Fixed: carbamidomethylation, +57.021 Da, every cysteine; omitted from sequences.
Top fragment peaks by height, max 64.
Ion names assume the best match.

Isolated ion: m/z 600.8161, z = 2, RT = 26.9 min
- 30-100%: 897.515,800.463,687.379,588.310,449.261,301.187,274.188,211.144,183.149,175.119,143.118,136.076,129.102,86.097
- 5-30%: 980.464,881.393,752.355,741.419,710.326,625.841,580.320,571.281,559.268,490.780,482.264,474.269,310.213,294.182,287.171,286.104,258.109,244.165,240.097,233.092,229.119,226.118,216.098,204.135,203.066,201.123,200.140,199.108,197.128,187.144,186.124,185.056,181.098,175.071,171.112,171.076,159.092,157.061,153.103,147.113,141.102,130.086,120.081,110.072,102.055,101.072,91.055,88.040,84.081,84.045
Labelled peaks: 897.52 is y8, 687.38 is y6, 86.10 is imm(L/I), 588.31 is y5, 183.15 is int. PL-CO, 211.14 is int. PL, 449.26 is y8++, 800.46 is y7, 175.12 is y1, 274.19 is y2, 286.10 is b3-H2O, 474.27 is y4, 84.05 is imm(E-H2O), 171.11 is int. TP-CO, 490.78 is y9-H2O++, 185.06 is b2-H2O, 102.06 is imm(E), 310.21 is int. PLV, 175.07 is a2, 199.11 is int. TP, 571.28 is y5-NH3, 181.10 is int. TP-H2O, 201.12 is int. EV-CO, 203.07 is b2, 88.04 is a1, 229.12 is int. EV
Best candidate: DSTPLVNAEVR (prob. 0.99)
Theoretical neutral mass: 1199.6146 Da
Precursor mass error: +2.5 ppm
Share of listed intensity explained: 58%
Backbone bonds with an ion: 8 of 10
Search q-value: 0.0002
Neutral mass: 1199.618 Da
Order not shown by the fragments: D1-S2, A8-E9

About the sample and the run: Digestion of the proteins employed trypsin. Instrument: Q Exactive HF; fragmentation: HCD.